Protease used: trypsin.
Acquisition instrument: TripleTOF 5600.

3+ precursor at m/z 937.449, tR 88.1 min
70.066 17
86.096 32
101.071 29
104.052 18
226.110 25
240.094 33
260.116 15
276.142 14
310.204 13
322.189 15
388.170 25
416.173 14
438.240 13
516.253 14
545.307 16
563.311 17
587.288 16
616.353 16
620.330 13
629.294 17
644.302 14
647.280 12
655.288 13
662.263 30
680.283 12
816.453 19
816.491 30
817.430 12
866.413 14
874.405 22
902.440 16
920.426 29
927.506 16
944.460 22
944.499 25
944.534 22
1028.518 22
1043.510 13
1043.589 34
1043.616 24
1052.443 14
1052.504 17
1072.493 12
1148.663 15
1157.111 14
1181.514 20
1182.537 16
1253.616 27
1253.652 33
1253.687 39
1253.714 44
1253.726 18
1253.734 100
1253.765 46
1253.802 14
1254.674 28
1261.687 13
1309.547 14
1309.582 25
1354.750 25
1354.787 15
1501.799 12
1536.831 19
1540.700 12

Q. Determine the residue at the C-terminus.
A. Arginine, i.e. R.

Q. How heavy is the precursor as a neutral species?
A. Neutral mass: 2809.325 Da; formula: (m/z − 1.00728) × 3.

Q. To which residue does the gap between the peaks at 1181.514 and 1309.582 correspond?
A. The residue matching the gap of 128.068 is glutamine (Q), residue mass 128.059.

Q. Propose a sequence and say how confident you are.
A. LAHQLGMDDAEQFTPIVQSLAQLER
Match confidence: secure

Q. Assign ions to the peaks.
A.
* 70.07 = immonium P
* 86.10 = immonium L/I
* 101.07 = immonium Q
* 104.05 = immonium M
* 322.19 = b3
* 545.31 = y4
* 563.31 = b5
* 616.35 = y5
* 620.33 = b6
* 655.29 = b12++
* 816.45 = y7
* 866.41 = b8
* 927.51 = y8-NH3
* 944.50 = y8
* 1043.59 = y9
* 1052.50 = b10
* 1181.51 = b11
* 1182.54 = b11 isotope
* 1253.73 = y11
* 1309.58 = b12
* 1354.79 = y12
* 1501.80 = y13
* 1540.70 = b14-NH3